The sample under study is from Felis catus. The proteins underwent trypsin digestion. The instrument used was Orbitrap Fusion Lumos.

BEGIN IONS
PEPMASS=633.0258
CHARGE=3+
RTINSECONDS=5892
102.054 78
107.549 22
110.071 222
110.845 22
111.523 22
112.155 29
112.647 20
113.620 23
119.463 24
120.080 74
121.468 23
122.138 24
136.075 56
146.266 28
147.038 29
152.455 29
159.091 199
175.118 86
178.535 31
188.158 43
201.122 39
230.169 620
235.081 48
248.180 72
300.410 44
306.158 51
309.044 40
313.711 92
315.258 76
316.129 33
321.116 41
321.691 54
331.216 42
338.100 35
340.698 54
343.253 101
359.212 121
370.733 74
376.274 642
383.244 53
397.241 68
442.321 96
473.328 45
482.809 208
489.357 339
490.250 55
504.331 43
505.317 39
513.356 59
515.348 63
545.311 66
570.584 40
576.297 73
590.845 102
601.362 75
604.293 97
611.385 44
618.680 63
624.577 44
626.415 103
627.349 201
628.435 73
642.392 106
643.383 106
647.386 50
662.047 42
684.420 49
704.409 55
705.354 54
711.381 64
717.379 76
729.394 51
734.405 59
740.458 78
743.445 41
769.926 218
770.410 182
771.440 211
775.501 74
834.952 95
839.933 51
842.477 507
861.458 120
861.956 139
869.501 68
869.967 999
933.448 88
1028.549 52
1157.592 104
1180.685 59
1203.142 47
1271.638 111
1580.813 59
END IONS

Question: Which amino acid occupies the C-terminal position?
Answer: Residue: lysine (K).

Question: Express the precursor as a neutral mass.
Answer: The neutral mass is 1896.056 Da, from (m/z − 1.00728) × 3.

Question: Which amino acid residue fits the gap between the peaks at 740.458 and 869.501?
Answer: A residue mass of 129.043, that of glutamate (E), matches the observed gap of 129.043.

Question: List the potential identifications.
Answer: [TMT6plex]-IVAEEAWENHLK[TMT6plex]
Certainty: 99%

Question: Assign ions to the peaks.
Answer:
- imm(E), 102.05
- imm(H), 110.07
- imm(W), 159.09
- tag ion, 230.17
- y3 2+, 313.71
- a1, 315.26
- b1, 343.25
- y4 2+, 370.73
- y1, 376.27
- b2, 442.32
- y2, 489.36
- b3, 513.36
- y3, 626.42
- precursor-NH3 3+, 627.35
- b4, 642.39
- y4, 740.46
- a5, 743.45
- b5, 771.44
- b6, 842.48
- y5, 869.50
- b7, 1028.55
- b8, 1157.59
- b9, 1271.64